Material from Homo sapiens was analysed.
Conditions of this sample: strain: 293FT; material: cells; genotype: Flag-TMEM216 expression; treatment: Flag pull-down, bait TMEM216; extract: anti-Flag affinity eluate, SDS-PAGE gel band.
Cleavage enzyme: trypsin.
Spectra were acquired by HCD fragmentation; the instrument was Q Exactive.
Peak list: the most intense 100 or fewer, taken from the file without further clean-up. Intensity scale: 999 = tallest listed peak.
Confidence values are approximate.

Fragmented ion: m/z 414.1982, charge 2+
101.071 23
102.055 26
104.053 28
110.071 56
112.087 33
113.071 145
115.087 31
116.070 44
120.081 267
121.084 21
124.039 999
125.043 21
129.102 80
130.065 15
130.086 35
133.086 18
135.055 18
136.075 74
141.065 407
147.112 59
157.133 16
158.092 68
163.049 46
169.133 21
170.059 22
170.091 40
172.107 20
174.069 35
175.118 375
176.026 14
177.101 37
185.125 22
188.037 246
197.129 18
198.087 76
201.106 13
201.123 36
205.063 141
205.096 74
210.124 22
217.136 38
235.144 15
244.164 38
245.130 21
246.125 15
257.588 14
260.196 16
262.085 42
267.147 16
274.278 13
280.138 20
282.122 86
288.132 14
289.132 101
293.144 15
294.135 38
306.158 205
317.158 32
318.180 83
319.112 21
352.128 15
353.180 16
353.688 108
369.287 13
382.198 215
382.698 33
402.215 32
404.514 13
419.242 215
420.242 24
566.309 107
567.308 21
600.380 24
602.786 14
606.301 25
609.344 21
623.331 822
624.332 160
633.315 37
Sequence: GM[+15.9949]GFLMR, probability 0.99
Share of listed intensity explained: 54%
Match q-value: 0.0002
From protein: Stalled ribosome sensor GCN1 (GCN1, Q92616)
Position in protein: 2531-2537
Measured neutral mass: 826.382 Da
Stretches of unproven order: G1-M2
What each peak is:
175.12,y1 +R
306.16,y2 +M
419.24,y3 +L
566.31,y4 +F
623.33,y5 +G
205.06,b2 +GM[+15.9949]
262.09,b3 +G
158.09,y1-17
289.13,y2-17
402.22,y3-17
606.30,y5-17
141.07,b2-64
198.09,b3-64
382.20,parent-64^2
318.18,internal-GFL
352.13,internal-M[+15.9949]GF
104.05,imm M
112.09,imm R-17
120.08,imm F
121.08,imm F M+1
382.70,parent-64^2 M+1
420.24,y3 M+1
567.31,y4 M+1
624.33,y5 M+1